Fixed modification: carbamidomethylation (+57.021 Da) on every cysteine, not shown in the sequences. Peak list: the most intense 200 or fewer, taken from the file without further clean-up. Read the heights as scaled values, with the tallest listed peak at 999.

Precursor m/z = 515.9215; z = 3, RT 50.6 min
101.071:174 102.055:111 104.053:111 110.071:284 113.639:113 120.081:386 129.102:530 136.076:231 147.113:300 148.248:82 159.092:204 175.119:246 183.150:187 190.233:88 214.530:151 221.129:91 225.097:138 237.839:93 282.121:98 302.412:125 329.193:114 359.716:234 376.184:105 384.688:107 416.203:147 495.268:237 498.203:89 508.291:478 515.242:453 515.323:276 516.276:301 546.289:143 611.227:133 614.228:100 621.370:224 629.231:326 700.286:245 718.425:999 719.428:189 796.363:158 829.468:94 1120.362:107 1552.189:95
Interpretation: SHGESMAQPLSVFR
Est. probability: 0.99
PTMs: none
Molecular formula: C66H104N20O21S
Calculated monoisotopic mass: 1544.7406 Da
Precursor error: +1.4 ppm
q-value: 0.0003
Organism: Homo sapiens
Measured neutral mass: 1544.743 Da
Cleavage: one end was not made by the enzyme
Matched peaks:
m/z 175.119: y1
m/z 508.291: y4
m/z 621.370: y5
m/z 718.425: y6
m/z 359.716: y6++
m/z 225.097: b2
m/z 282.121: b3
m/z 498.203: b5
m/z 629.231: b6
m/z 700.286: b7
m/z 829.468: y7-NH3
m/z 611.227: b6-H2O
m/z 101.071: immonium Q
m/z 102.055: immonium E
m/z 104.053: immonium M
m/z 110.071: immonium H
m/z 120.081: immonium F
m/z 719.428: y6 13C

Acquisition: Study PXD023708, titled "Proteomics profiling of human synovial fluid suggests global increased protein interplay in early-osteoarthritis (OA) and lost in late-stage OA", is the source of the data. Biological source: Homo sapiens. Sample conditions: material: synovial fluid; clinical group: knee osteoarthritis. The protein sample was treated with trypsin for digestion. Spectra were recorded on Q Exactive HF-X using HCD fragmentation.